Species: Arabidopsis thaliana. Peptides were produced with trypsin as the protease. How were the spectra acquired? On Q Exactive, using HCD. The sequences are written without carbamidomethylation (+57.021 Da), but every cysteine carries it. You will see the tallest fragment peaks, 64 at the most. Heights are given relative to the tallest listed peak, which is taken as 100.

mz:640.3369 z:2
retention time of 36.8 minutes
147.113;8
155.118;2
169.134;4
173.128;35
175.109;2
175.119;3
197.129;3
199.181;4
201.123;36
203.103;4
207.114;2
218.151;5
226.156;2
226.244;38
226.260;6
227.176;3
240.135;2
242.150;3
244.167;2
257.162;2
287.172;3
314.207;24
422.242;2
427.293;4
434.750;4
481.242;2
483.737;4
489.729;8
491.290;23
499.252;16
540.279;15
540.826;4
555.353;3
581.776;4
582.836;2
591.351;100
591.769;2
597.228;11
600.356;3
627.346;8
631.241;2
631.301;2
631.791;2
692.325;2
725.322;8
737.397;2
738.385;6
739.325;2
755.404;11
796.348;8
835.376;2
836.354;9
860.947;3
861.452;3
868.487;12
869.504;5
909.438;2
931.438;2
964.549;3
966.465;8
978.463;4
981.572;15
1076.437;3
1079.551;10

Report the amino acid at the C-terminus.
The residue is lysine (K).

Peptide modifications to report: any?
Yes. Modification list: phosphorylation on S9.

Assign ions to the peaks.
591.351 -> precursor-H3PO4++, 201.123 -> b2+, 173.128 -> a2+, 314.207 -> b3+, 491.290 -> y9-H3PO4++, 499.252 -> y5-H3PO4+, 540.279 -> y9++, 981.572 -> y9-H3PO4+, 868.487 -> y8-H3PO4+, 755.404 -> y7-H3PO4+, 597.228 -> y5+, 1079.551 -> y9+, 836.354 -> y7-NH3+, 147.113 -> y1+, 966.465 -> y8+, 725.322 -> y6+, 627.346 -> y6-H3PO4+, 218.151 -> y2+, 427.293 -> b4+, 434.750 -> y8-H3PO4++, 540.826 -> y10-H3PO4++, 199.181 -> internal-LL-CO, 483.737 -> y8++, 964.549 -> b9-H3PO4+, 242.150 -> internal-LQ, 287.172 -> y3-H3PO4+, 227.176 -> internal-LL, 555.353 -> b5+, 835.376 -> y7-H2O+, 257.162 -> internal-QK, 226.156 -> internal-KP

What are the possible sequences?
- TVLLQKPDS[Phospho]AK - 0.99

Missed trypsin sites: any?
No missed cleavages.

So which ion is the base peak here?
You are looking at precursor-H3PO4++ at m/z 591.351, which corresponds to the whole peptide after loss of phosphoric acid.